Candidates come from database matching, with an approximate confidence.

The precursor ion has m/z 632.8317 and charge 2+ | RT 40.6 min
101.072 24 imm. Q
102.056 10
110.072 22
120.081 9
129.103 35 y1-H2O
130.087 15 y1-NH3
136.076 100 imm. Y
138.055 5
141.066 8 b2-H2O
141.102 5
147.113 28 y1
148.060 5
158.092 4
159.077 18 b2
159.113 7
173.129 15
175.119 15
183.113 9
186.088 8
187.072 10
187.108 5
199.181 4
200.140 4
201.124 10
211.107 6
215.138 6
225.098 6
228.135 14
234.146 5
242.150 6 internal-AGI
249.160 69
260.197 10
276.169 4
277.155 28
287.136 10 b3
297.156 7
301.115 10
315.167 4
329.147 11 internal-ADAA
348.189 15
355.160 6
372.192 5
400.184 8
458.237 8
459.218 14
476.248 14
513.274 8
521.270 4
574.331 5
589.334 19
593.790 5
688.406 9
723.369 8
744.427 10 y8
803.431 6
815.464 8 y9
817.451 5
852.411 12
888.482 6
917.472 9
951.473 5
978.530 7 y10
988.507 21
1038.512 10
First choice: TGQYAGIADAAVK [0.90]
Modified residues: none
Mass error: +2.3 ppm
Explained intensity: 35%
Bonds covered: 5 of 12
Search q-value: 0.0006
From protein: GH25190p (SCaMC, Q8MR46)
Precursor neutral mass: 1263.649 Da

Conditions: The sample analysed here came from Drosophila melanogaster. The enzyme used for digestion was trypsin. Instrument: Q Exactive; fragmentation: HCD.